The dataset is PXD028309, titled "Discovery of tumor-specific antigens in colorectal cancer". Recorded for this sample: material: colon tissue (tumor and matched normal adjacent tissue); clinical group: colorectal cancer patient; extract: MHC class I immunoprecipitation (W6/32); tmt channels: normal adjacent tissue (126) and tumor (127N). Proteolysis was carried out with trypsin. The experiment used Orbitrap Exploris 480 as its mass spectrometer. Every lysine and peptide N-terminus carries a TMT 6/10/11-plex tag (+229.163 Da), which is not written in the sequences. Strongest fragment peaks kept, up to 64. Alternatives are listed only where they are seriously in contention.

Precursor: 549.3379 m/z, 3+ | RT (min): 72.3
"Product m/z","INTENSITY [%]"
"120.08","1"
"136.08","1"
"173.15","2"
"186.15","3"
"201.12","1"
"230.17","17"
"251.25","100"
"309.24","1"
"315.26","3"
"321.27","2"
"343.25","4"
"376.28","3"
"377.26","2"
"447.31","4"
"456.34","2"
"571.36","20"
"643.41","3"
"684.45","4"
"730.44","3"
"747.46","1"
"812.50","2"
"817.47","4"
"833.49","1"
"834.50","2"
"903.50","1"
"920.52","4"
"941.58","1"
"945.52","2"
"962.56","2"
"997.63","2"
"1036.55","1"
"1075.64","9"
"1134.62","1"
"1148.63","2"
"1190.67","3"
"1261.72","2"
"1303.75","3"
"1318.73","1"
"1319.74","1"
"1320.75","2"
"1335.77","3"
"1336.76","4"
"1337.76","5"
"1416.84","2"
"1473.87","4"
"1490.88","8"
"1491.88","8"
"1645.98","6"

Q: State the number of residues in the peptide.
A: Number of residues: 11.

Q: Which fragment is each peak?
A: {"y1": 376.28, "y2": 447.31, "y6": 834.50, "y7": 962.56, "y8": 1075.64, "y9": 1190.67, "y10": 1303.75, "b1": 343.25, "b2": 456.34, "b3": 571.36, "b4": 684.45, "b5": 812.50, "y4-17": 643.41, "y5-17": 730.44, "y6-17": 817.47, "y7-17": 945.52, "a1": 315.26, "intact tag": 230.17}

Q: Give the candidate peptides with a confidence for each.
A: LLDIQSSGRAK 0.99

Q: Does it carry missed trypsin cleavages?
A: 1; cleavage was missed after R9.

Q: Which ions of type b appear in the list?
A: b1, b2, b3, b4 and b5.

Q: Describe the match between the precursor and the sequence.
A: The m/z calculates to 549.3382, so the error is -0.6 ppm.